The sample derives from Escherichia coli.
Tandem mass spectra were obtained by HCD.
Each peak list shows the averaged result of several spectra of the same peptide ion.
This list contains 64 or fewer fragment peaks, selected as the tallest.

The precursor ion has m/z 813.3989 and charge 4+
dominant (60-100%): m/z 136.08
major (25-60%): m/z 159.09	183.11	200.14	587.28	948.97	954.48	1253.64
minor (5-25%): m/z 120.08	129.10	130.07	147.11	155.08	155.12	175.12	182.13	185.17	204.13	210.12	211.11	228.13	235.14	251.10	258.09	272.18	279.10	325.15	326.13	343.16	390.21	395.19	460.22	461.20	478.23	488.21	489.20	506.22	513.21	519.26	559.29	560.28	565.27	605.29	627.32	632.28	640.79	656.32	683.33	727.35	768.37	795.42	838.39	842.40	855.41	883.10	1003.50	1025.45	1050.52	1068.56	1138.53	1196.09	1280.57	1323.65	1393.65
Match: QVDYVPGTPC(+57.02)KPDQQNGIWIVQAHEWGK - firm, 99%
Monoisotopic mass: 3249.5666 Da
Intensity explained: 69%
Explained peaks: y1-H2O (129.10) | Y immonium (136.08) | y1 (147.11) | internal PG (155.08) | W immonium (159.09) | a2 (200.14) | y2 (204.13) | b2-H2O (210.12) | b2-NH3 (211.11) | b2 (228.13) | internal DY-CO (251.10) | internal PC(+57.02) (258.09) | internal DY (279.10) | b3-H2O (325.15) | b3-NH3 (326.13) | b3 (343.16) | y3 (390.21) | a4 (478.23) | b4-H2O (488.21) | b4-NH3 (489.20) | b4 (506.22) | internal PGTPC(+57.02) (513.21) | y4 (519.26) | b5-H2O (587.28) | b5 (605.29) | y10++ (627.32) | y5 (656.32) | y6 (727.35) | y7-NH3 (838.39) | b8-H2O (842.40) | y7 (855.41) | y8 (954.48) | y17++ (1003.50) | y20++ (1196.09) | y10 (1253.64) | y23++ (1323.65)